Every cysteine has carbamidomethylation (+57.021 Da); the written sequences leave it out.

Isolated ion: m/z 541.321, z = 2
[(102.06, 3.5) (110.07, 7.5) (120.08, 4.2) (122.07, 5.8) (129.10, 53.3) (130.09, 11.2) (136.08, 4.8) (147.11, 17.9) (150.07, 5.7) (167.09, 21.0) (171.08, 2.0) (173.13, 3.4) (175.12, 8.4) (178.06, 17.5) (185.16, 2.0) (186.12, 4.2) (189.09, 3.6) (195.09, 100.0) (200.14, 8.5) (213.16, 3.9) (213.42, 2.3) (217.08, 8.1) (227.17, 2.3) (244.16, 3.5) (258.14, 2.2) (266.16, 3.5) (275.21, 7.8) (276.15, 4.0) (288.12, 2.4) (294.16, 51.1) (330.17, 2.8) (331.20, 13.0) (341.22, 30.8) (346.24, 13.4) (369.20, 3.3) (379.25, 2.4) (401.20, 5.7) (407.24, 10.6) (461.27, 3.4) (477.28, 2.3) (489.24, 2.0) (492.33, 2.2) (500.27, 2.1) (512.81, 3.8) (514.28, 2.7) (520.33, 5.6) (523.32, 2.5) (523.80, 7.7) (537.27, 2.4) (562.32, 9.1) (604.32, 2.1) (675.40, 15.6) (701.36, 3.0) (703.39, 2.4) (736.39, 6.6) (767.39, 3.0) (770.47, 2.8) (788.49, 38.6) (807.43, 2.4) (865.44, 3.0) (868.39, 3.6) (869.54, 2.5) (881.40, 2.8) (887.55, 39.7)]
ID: GHVILTDAKK (firm, 99%)
Modifications: none
Chemical formula: C48H84N14O14
Share of listed intensity explained: 75%
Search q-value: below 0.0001
From protein: Unconventional myosin-Ia (Myo1a, O88329)
Residues: 919-928
Species: Mus musculus
Fragment annotation: imm. H at 110.07 | y1-H2O at 129.10 | y1-NH3 at 130.09 | y1 at 147.11 | a2 at 167.09 | internal VI-CO at 185.16 | internal TD-CO at 189.09 | b2 at 195.09 | internal AK at 200.14 | internal VI at 213.16 | internal TD at 217.08 | internal IL at 227.17 | a3 at 266.16 | y2 at 275.21 | b3-H2O at 276.15 | internal TDA at 288.12 | b3 at 294.16 | y3 at 346.24 | a4 at 379.25 | internal LTDA at 401.20 | b4 at 407.24 | y4 at 461.27 | a5 at 492.33 | y9++ at 512.81 | b5 at 520.33 | y5 at 562.32 | y6 at 675.40 | b7 at 736.39 | y7-H2O at 770.47 | y7 at 788.49 | b8 at 807.43 | y8-H2O at 869.54 | y8 at 887.55

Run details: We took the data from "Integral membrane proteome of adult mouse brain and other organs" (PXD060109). Species sampled: Mus musculus. Recorded for this sample: genotype: wild type; material: intestine; extract: integral membrane fraction (carbonate-extracted); time: adult. Proteins were digested with trypsin.